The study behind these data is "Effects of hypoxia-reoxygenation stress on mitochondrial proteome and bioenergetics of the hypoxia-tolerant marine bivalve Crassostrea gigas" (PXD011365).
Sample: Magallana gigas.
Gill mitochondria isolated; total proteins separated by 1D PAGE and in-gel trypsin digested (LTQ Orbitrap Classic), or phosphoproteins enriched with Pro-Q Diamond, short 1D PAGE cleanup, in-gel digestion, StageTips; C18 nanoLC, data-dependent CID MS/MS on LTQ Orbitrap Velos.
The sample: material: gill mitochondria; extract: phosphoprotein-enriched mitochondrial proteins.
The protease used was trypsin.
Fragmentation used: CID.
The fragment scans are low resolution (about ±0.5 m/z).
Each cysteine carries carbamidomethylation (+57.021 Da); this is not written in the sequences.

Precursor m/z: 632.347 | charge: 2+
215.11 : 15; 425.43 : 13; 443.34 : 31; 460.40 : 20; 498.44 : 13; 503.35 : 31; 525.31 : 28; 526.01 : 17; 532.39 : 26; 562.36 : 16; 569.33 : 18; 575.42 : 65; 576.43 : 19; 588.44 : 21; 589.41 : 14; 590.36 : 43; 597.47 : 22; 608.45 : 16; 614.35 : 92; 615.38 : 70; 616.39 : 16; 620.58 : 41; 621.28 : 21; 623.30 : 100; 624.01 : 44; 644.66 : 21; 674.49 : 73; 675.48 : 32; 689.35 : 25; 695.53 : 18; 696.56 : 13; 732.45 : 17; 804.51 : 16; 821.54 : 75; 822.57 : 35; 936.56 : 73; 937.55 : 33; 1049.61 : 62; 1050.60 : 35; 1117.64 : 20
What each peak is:
215.11 b2
425.43 b4-H2O
443.34 b4
460.40 y4
525.31 y9++
562.36 a5
575.42 y5
576.43 y5 isotope
590.36 b5
623.30 parent-H2O++
674.49 y6
675.48 y6 isotope
689.35 b6
804.51 b7 or y7-NH3
821.54 y7
822.57 y7 isotope
936.56 y8
937.55 y8 isotope
1049.61 y9
1050.60 y9 isotope
1117.64 b10
Ranked matches:
1. VDLDFVDSLIK (prob. 99%)
Calculated monoisotopic mass: 1262.6758 Da
Explained intensity: 61%
Bond coverage: 7 of 10
Measured neutral mass: 1262.679 Da